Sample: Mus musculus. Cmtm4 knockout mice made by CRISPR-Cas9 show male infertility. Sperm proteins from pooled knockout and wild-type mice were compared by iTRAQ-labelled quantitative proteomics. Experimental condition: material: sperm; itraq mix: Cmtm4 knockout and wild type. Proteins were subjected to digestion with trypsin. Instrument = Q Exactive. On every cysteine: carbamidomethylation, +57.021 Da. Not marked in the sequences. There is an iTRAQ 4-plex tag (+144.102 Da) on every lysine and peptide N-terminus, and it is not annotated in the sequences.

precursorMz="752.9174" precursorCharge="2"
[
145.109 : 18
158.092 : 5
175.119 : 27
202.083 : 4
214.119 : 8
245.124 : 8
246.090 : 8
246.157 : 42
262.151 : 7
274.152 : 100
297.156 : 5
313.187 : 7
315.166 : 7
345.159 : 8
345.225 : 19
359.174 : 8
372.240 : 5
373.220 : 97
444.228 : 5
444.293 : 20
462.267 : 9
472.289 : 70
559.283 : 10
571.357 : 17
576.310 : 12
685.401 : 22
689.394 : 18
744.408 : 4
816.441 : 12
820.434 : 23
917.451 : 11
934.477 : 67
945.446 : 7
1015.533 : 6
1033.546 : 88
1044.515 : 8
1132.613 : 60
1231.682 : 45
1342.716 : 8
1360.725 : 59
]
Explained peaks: b1+ (274.152), b2+ (373.220), y9+ (1033.546), b3+ (472.289), y8+ (934.477), y10+ (1132.613), y11+ (1231.682), a1+ (246.157), y1+ (175.119), y7+ (820.434), b5+ (685.401), a3+ (444.293), a2+ (345.225), y6+ (689.394), intact tag (145.109), b4+ (571.357), b6+ (816.441), y5+ (576.310), y8-NH3+ (917.451), y5-NH3+ (559.283), y4+ (462.267), internal-NML (359.174), internal-VN (214.119), y2-NH3+ (245.124), internal-NM (246.090), internal-VNM (345.159), internal-LNS (315.166), y2+ (262.151), internal-VVN (313.187), y9-H2O+ (1015.533), y1-NH3+ (158.092), internal-LNS-H2O (297.156), internal-VVNM (444.228), precursor-NH3++ (744.408), internal-NS (202.083)
First choice: EVVVNMLNSLSR
Estimated probability: 0.99
Competing matches: none
PTMs: only the fixed ones; Chemical formula: C61[13C]3H113N18[15N]O20S; Precursor error: +0.1 ppm; Share of listed intensity explained: 91%; Protein match: Sperm microtubule inner protein 6 (SPMIP6, Q2MH31); Position in protein: 158-169; Species: Mus musculus; Observed mass: 1503.820 Da; Order not fixed by the main ion series: S9-L10